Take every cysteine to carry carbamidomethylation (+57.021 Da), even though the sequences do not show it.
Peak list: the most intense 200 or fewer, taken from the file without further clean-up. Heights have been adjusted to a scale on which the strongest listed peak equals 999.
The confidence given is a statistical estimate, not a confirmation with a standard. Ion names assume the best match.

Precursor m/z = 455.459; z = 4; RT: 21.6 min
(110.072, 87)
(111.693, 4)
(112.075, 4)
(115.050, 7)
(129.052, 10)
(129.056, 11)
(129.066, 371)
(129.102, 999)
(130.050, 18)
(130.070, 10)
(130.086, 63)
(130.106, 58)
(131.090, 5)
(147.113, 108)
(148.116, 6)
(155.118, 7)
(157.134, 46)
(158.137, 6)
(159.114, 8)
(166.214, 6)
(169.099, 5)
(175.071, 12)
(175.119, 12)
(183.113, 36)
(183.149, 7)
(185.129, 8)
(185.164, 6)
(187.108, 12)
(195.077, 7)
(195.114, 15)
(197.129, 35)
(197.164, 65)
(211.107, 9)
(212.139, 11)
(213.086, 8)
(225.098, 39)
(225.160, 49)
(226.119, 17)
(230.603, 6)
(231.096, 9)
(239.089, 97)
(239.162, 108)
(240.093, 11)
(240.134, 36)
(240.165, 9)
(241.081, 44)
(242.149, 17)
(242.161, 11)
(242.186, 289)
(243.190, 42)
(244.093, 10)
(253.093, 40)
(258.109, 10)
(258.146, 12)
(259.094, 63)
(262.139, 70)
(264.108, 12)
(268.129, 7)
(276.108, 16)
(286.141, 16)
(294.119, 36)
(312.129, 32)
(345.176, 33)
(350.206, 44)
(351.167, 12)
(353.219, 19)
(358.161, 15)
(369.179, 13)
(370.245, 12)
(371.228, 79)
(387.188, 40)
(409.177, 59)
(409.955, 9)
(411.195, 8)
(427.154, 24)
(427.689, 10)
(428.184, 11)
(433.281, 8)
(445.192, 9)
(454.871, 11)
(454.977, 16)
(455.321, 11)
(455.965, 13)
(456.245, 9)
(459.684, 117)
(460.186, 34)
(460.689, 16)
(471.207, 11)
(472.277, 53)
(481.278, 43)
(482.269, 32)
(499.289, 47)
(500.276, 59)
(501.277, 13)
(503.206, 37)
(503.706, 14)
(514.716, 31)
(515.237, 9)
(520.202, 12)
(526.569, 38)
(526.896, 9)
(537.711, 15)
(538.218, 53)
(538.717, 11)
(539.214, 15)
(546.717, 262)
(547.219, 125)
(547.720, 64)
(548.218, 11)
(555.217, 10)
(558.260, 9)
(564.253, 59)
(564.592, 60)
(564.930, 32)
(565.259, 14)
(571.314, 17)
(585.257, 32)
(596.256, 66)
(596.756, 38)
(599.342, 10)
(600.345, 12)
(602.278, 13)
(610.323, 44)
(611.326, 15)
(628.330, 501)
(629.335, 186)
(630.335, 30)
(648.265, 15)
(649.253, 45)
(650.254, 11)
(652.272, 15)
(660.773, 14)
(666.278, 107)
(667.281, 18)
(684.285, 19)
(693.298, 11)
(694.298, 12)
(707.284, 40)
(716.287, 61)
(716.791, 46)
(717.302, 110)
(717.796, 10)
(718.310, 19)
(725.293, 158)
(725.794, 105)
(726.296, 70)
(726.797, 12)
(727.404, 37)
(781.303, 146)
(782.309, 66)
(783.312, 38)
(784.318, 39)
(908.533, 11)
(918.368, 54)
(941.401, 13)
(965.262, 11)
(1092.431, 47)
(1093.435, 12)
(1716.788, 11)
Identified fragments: 110.072: imm(H), 129.066: b2, 129.102: y1-H2O, 130.070: b2 isotope, 130.086: y1-NH3, 131.090: y1-NH3 isotope, 147.113: y1, 148.116: y1 isotope, 157.134: int. AL-CO, 158.137: int. AL-CO isotope, 159.114: int. VS-CO, 169.099: int. VS-H2O, 175.071: int. SS, 185.129: int. AL, 187.108: int. VS, 225.098: int. SH, 231.096: int. EE-CO, 240.134: int. KE-H2O, 241.081: int. EE-H2O, 242.149: b3, 242.186: int. LK, 243.190: int. LK isotope, 244.093: int. DQ, 253.093: int. HD, 258.109: int. QE, 258.146: int. KE, 259.094: int. EE, 262.139: y2, 294.119: int. SSH-H2O, 312.129: int. SSH, 345.176: y3-CH4SO, 353.219: b4-NH3, 358.161: int. EEV, 369.179: int. KEE-H2O, 370.245: b4, 371.228: int. LKE, 387.188: int. KEE, 409.177: y3, 427.154: int. SSHD, 427.689: y7-CH4SO++, 445.192: int. EEVS, 459.684: y7++, 460.186: y7++ isotope, 460.689: y7++ 2nd isotope, 481.278: b5-H2O, 482.269: b5-NH3, 499.289: b5, 503.206: y8++, 503.706: y8++ isotope, 514.716: y9-CH4SO++, 520.202: y4-H2O, 526.569: y13+++, 537.711: y9-H2O++, 538.218: y4, 546.717: y9++, 547.219: y9++ isotope, 547.720: y9++ 2nd isotope, 548.218: y9++ 3rd isotope, 564.253: y14+++, 564.592: y14+++ isotope, 564.930: y14+++ 2nd isotope, 565.259: y14+++ 3rd isotope, 596.256: y10++, 596.756: y10++ isotope, 602.278: y5-CH4SO, 610.323: b6-H2O, 611.326: b6-H2O isotope, 628.330: b6, 629.335: b6 isotope, 630.335: b6 2nd isotope, 648.265: y5-H2O, 649.253: y5-NH3, 650.254: y5-NH3 isotope, 660.773: y11++, 666.278: y5, 667.281: y5 isotope, 693.298: y12-CH4SO++, 716.287: y12-H2O++, 716.791: y12-H2O++ isotope, 717.302: y6-CH4SO, 718.310: y6-CH4SO isotope, 725.293: y12++, 725.794: y12++ isotope, 726.296: y12++ 2nd isotope, 726.797: y12++ 3rd isotope, 727.404: b7, 781.303: y6, 782.309: y6 isotope, 783.312: y6 2nd isotope, 784.318: y6 3rd isotope, 918.368: y7, 941.401: y8-CH4SO, 1092.431: y9, 1093.435: y9 isotope
Proposed peptide: GALKEEVSSHDQEM[+15.9949]DK
Posterior probability: 0.99
Mods: oxidation on M14
Molecular formula: C73H119N21O31S
Calculated monoisotopic mass: 1817.8102 Da
Intensity explained: 83%
Bond coverage: 14 of 15
Taxon: Homo sapiens
Measured neutral mass: 1817.807 Da
Order not shown by the fragments: G1-A2

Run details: Taxon: Homo sapiens. Digestion of the proteins employed trypsin. Fragmentation by HCD.